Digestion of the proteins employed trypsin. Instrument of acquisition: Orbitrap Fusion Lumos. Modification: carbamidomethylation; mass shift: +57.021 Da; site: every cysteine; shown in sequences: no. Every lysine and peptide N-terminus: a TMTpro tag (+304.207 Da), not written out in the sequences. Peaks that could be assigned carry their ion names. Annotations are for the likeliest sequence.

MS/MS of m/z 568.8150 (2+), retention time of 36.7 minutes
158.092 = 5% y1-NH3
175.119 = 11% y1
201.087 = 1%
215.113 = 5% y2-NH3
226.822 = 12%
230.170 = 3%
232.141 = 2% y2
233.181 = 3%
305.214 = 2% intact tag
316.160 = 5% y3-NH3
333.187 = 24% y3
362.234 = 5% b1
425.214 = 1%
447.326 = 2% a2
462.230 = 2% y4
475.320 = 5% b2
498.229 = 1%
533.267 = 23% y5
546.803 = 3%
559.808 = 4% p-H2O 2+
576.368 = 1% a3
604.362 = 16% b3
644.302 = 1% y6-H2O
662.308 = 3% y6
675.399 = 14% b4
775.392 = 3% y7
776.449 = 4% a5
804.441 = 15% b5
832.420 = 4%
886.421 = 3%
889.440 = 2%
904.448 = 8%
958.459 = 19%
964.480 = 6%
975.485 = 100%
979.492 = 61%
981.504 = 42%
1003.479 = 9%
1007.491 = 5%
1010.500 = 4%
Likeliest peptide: GLEAETGR, 99%
PTMs: only the fixed ones
Monoisotopic mass: 1135.6158 Da
Precursor error: -0.3 ppm
Explained intensity: 35%
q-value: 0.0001